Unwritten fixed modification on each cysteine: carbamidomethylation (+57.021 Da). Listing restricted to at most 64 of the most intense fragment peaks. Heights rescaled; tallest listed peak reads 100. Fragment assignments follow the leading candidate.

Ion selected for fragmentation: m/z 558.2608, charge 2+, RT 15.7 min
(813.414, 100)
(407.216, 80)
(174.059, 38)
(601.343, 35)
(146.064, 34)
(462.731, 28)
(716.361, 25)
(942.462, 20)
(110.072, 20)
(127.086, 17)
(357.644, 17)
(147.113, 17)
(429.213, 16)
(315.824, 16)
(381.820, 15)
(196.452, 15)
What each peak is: 146.06 [a1], 147.11 [y1], 174.06 [b1], 407.22 [y7++], 462.73 [y8-H2O++], 601.34 [y5], 716.36 [y6], 813.41 [y7], 942.46 [y8]
Assignment: (+42.01)-MEPDNSPRK [confident, 99%]
Matched intensity: 76%
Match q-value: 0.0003

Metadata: The study covers Homo sapiens and Mus musculus. Experimental condition: strain: C57BL/6; material: cerebellum; genotype: wild type; extract: whole tissue lysate (8 M urea); method: Orbitrap Exploris 480. The protease here was trypsin. Precursors were fragmented using HCD.